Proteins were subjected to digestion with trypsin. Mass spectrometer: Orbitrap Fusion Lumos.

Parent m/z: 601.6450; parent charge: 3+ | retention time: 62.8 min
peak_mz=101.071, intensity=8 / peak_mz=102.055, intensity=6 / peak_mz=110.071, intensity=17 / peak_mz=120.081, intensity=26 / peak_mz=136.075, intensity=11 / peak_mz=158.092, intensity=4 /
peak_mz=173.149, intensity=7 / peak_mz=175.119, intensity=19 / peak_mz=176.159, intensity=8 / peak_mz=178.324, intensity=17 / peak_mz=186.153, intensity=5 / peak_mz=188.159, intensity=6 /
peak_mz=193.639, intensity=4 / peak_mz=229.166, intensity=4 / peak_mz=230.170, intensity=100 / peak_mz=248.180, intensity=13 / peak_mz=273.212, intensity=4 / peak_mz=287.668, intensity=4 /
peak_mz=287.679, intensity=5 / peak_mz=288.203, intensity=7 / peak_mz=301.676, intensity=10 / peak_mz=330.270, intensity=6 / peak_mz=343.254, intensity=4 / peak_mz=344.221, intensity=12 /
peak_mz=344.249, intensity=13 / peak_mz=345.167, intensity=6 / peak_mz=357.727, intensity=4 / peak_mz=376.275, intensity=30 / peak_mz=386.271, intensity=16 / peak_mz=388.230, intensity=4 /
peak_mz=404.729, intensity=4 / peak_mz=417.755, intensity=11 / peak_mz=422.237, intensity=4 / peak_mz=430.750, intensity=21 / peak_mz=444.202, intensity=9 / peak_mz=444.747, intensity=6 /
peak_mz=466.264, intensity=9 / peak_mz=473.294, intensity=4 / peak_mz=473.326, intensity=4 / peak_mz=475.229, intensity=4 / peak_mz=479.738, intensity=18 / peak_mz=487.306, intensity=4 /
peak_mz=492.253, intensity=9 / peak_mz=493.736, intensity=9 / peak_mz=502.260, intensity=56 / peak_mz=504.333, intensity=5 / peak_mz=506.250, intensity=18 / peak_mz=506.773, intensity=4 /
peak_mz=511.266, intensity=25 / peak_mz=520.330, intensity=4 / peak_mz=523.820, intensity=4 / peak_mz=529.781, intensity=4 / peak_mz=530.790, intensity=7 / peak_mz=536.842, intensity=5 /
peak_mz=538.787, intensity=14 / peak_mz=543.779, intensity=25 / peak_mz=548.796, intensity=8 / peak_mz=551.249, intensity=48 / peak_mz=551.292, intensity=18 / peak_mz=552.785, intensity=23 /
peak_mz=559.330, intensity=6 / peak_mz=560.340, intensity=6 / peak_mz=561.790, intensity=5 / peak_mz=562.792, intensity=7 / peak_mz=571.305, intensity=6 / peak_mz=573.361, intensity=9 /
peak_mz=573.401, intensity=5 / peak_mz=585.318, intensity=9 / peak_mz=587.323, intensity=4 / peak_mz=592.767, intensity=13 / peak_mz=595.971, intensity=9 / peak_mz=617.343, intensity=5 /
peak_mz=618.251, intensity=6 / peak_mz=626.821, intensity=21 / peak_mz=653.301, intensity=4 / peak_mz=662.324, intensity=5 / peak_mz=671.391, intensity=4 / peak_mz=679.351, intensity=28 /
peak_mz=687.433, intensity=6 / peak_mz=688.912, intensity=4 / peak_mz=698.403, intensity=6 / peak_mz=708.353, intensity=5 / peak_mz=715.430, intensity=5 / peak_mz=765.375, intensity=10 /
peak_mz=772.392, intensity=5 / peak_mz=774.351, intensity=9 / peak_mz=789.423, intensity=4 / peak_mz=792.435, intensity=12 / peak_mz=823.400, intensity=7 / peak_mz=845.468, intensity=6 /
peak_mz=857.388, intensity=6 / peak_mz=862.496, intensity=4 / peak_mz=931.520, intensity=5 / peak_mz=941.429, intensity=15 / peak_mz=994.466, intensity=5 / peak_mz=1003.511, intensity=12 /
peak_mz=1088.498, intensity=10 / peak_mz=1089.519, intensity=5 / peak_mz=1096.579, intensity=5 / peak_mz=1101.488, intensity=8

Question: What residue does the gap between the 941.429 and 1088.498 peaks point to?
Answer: Here the gap is 147.069, a match for phenylalanine (F) with its residue mass of 147.068.

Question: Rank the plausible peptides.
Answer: [TMT6plex]-RESIFC[Methylthio]IQYNVR (firm)

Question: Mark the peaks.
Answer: Imm-Q at 101.071, Imm-E at 102.055, Imm-F at 120.081, Imm-Y at 136.075, y1-NH3+ at 158.092, y1+ at 175.119, b1++ at 193.639, whole tag at 230.170, b3++ at 301.676, b1+ at 386.271, y3+ at 388.230, b6++ at 506.250, y4+ at 551.292, b7++ at 562.792, b3-NH3+ at 585.318, precursor-NH3+++ at 595.971, b8++ at 626.821, y5-NH3+ at 662.324, y5+ at 679.351, a4+ at 687.433, b4-NH3+ at 698.403, b9++ at 708.353, b4+ at 715.430, b10++ at 765.375, y6+ at 792.435, b5-NH3+ at 845.468, b5+ at 862.496, y7+ at 941.429, b6-NH3+ at 994.466, y8+ at 1088.498

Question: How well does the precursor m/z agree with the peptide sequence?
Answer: The expected m/z is 601.6463, making the error -2.1 ppm.